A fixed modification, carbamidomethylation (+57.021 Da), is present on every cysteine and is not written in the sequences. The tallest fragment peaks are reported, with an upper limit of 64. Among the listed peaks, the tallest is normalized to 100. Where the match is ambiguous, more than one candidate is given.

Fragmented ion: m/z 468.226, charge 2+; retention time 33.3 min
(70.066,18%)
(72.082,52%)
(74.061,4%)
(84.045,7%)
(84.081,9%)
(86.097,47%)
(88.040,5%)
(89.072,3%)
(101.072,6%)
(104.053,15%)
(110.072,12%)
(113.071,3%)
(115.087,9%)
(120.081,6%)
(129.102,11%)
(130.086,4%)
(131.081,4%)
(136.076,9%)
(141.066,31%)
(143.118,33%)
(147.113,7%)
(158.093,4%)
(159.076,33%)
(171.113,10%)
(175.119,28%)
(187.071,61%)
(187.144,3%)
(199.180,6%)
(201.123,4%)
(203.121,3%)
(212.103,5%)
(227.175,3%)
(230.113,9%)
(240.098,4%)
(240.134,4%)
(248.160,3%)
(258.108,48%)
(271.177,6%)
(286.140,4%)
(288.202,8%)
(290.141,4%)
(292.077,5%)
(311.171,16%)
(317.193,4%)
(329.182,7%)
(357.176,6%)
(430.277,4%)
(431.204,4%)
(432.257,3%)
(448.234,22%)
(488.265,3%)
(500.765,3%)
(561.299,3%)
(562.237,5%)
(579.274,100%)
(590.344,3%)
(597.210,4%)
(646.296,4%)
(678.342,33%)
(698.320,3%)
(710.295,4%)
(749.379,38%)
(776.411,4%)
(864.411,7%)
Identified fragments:
72.082: immonium V
86.097: immonium L/I
88.040: immonium D
104.053: immonium M
143.118: int(AV-CO)
158.093: y1-NH3
159.076: a2
171.113: int(AV)
175.119: y1
187.071: b2
230.113: a3
240.098: b3-H2O
258.108: b3
271.177: y2-NH3
286.140: int(DAV)
288.202: y2
290.141: y4 2+
292.077: int(MC)
329.182: a4
357.176: b4
431.204: y3-NH3
448.234: y3
579.274: y4
678.342: y5
749.379: y6
864.411: y7
Proposed peptide: ADAVMCLR
Estimated probability: 99%
Competing matches: none close
PTMs: only the fixed ones | Formula: C37H66N12O12S2 | Calculated monoisotopic mass: 934.4365 Da | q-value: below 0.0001 | Residues the ladder does not order: none

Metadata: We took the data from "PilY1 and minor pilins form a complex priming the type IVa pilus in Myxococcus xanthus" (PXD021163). The biological material was derived from Myxococcus xanthus DK 1622. The sample: strain: DK1622 derivative. The digestion used trypsin. MS instrument: Q Exactive.